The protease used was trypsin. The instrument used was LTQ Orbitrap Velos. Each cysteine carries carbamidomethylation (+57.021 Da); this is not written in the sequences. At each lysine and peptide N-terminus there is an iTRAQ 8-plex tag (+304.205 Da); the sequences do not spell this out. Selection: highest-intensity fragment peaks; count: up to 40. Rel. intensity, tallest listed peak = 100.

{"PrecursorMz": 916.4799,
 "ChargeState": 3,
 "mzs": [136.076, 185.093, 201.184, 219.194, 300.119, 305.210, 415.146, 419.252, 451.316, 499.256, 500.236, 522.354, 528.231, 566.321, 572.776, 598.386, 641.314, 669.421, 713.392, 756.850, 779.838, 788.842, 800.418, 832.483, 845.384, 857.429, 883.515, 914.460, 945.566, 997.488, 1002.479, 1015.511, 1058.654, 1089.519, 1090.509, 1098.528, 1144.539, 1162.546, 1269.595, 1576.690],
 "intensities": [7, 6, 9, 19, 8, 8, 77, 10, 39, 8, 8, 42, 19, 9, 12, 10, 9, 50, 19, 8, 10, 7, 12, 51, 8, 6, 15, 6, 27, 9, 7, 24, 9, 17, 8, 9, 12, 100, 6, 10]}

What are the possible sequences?
NFFSGGTM[Oxidation]PSDDLLLYFAK, firm

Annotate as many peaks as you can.
136.076 imm(Y); 185.093 PS internal; 300.119 PSD internal; 305.210 intact tag; 415.146 PSDD internal; 419.252 b1; 451.316 y1; 522.354 y2; 528.231 PSDDL internal; 566.321 b2; 641.314 PSDDLL internal; 669.421 y3; 713.392 b3; 800.418 b4; 832.483 y4; 857.429 b5; 914.460 b6; 945.566 y5; 997.488 b7-H2O; 1015.511 b7; 1058.654 y6; 1144.539 b8-H2O; 1162.546 b8; 1576.690 b12

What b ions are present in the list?
b1, b2, b3, b4, b5, b6, b7, b8 and b12.

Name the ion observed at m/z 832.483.
What appears at m/z 832.483 is y4, namely the last 4 residues (YFAK), charge 1+.

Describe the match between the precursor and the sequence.
Since the calculated m/z is 916.4785, the error works out to +1.5 ppm.